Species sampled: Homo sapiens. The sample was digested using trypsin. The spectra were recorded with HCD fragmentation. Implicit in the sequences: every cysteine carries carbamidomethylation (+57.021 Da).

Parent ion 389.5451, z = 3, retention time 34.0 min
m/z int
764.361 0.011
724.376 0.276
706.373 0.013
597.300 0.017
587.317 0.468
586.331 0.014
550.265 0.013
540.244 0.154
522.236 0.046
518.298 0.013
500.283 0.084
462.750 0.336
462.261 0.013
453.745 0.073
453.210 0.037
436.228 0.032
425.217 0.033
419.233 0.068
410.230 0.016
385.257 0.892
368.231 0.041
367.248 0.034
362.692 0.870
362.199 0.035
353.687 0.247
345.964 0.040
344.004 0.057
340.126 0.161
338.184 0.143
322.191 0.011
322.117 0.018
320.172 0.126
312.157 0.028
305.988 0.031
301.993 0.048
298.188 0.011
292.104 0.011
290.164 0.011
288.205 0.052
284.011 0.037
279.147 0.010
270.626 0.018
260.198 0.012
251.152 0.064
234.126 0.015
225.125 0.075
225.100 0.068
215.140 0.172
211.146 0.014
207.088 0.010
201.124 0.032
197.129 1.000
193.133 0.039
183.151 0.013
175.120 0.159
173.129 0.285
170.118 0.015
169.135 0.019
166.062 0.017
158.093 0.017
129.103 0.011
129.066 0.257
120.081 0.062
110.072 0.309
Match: EISIHSN[+0.9840]PLR
Estimated confidence: leaning
Other candidates: EISIHSN[+0.9840]PIR, doubtful
What each peak is (best match): 385.257 (y3), 362.692 (y6++), 587.317 (y5), 462.750 (y8++), 110.072 (Imm-H), 173.129 (IS-CO internal), 724.376 (y6), 353.687 (y6-H2O++), 215.140 (a2), 340.126 (HSN[+0.9840] internal), 175.120 (y1), 338.184 (SIH internal), 320.172 (SIH-H2O internal), 500.283 (y4), 225.125 (b2-H2O), 453.745 (y8-H2O++), 225.100 (HS internal), 419.233 (y7++), 251.152 (IH internal), 288.205 (y2), 368.231 (y3-NH3), 193.133 (y3++), 453.210 (IHSN[+0.9840] internal), 367.248 (y3-H2O), 425.217 (SIHS internal), 201.124 (IS internal), 312.157 (b3-H2O), 322.117 (HSN[+0.9840]-H2O internal), 158.093 (y1-NH3), 410.230 (y7-H2O++), 211.146 (PL internal), 183.151 (PL-CO internal), 764.361 (b7-H2O), 207.088 (HS-H2O internal)